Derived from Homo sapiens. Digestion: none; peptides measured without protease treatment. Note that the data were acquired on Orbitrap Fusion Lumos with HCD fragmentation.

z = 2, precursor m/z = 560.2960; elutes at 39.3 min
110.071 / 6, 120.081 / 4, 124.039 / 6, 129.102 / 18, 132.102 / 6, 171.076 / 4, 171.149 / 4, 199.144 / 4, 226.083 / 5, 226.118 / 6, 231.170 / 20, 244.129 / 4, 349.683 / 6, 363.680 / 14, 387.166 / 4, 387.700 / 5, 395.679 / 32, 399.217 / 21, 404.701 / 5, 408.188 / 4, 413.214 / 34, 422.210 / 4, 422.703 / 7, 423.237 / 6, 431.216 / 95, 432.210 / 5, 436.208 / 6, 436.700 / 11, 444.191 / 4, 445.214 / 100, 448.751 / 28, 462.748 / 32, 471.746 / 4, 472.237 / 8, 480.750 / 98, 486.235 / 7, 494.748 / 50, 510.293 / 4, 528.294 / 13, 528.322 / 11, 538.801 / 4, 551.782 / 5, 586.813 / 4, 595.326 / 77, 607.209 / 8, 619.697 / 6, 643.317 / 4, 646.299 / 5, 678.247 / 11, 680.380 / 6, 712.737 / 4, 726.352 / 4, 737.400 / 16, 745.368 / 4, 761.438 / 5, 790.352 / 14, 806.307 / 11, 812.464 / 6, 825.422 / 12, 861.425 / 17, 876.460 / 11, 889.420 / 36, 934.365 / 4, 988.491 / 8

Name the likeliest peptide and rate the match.
DKDRQM(+15.99)VVL
Estimated probability: 0.99

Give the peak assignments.
132.102 (y1); 231.170 (y2); 761.438 (y6); 876.460 (y7); 244.129 (b2); 643.317 (b5); 790.352 (b6); 395.679 (b6²⁺); 889.420 (b7); 445.214 (b7²⁺); 988.491 (b8); 494.748 (b8²⁺); 812.464 (y7-CH4SO); 226.118 (b2-H2O); 726.352 (b6-CH4SO); 387.166 (b6-NH3²⁺); 825.422 (b7-CH4SO); 436.208 (b7-H2O²⁺); 436.700 (b7-NH3²⁺); 486.235 (b8-NH3²⁺); 861.425 (a7); 528.294 (precursor-CH4SO²⁺); 551.782 (precursor-NH3²⁺)

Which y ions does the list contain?
y1, y2, y6 and y7.

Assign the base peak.
Peak at m/z 445.214, assigned b7²⁺: the first 7 residues (DKDRQMV), charge 2+.

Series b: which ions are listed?
b2, b5, b6, b7 and b8.